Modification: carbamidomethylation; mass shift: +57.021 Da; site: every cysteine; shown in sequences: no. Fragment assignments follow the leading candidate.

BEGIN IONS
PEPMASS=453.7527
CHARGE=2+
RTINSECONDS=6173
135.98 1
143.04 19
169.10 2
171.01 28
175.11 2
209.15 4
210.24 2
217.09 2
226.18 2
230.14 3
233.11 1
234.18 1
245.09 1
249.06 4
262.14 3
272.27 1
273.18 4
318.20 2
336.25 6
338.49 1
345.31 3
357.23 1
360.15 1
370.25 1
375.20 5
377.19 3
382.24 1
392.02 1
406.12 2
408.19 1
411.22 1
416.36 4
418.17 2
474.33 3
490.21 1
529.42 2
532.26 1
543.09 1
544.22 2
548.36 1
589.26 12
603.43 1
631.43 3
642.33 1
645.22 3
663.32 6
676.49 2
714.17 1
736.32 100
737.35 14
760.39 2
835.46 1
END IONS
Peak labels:
  736.32 y6
  171.01 b2
  143.04 a2
  737.35 y6 isotope
  589.26 y5
  375.20 y3
  645.22 b6
  262.14 y2
  474.33 y4
  418.17 y7^2
Matches:
#1 AVFDVIDK (prob. 99%)
Error: +5.5 ppm | Explained intensity: 68% | Cleavages seen: 6 of 7 | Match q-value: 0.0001 | From protein: Succinyl-CoA:3-ketoacid-coenzyme A transferase (CGC20_10225, A0A3Q8IMK1) | Residues: 442-449 | Neutral mass: 905.491 Da

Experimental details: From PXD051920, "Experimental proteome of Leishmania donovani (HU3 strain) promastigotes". Sample organism: Leishmania donovani. Sample conditions: strain: HU3; material: promastigote cells; time: mid-logarithmic growth phase; medium: RPMI with 10% fetal bovine serum and hemin. The proteins underwent trypsin digestion. Instrument of acquisition: LTQ Orbitrap Velos. Fragment tolerance: 0.5 m/z.